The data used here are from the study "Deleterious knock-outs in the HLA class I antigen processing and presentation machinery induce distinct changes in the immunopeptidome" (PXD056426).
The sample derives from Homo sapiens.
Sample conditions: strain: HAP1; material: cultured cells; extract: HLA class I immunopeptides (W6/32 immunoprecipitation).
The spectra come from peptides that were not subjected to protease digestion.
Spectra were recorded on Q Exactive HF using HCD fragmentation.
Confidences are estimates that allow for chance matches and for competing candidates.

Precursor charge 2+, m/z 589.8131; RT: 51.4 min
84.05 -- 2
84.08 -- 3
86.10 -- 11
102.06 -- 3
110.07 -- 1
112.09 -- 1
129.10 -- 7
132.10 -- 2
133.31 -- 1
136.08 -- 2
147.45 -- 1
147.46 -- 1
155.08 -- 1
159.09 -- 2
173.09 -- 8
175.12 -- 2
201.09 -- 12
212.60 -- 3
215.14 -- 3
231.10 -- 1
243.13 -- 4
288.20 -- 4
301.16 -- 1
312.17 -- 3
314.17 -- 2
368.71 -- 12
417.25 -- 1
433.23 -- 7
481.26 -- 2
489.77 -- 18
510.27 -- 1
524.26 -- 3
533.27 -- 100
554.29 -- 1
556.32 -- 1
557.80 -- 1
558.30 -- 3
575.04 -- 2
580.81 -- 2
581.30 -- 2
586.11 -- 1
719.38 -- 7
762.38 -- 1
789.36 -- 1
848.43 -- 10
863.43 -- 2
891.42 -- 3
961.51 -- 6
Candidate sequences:
  AEIEYRERL - 99%
Monoisotopic mass: 1177.6091 Da
Intensity explained: 49%
Cleavages seen: 7 of 8
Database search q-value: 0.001
Source protein: Proton-coupled zinc antiporter SLC30A9, mitochondrial (SLC30A9, Q6PML9)
Protein positions: 197-205
Species: Homo sapiens
Assigned peaks: imm. E-H2O 84.05 | imm. L/I 86.10 | imm. E 102.06 | imm. R-NH3 112.09 | y1 132.10 | imm. Y 136.08 | a2 173.09 | b2 201.09 | internal EI-CO 215.14 | internal EI 243.13 | y2 288.20 | b3 314.17 | y5²⁺ 368.71 | y3 417.25 | y6²⁺ 433.23 | y7-NH3²⁺ 481.26 | y7²⁺ 489.77 | b8²⁺ 524.26 | y8²⁺ 554.29 | y4-NH3 556.32 | precursor-H2O²⁺ 580.81 | precursor-NH3²⁺ 581.30 | y5-NH3 719.38 | b6 762.38 | y6-NH3 848.43 | a7 863.43 | b7 891.42 | y7-NH3 961.51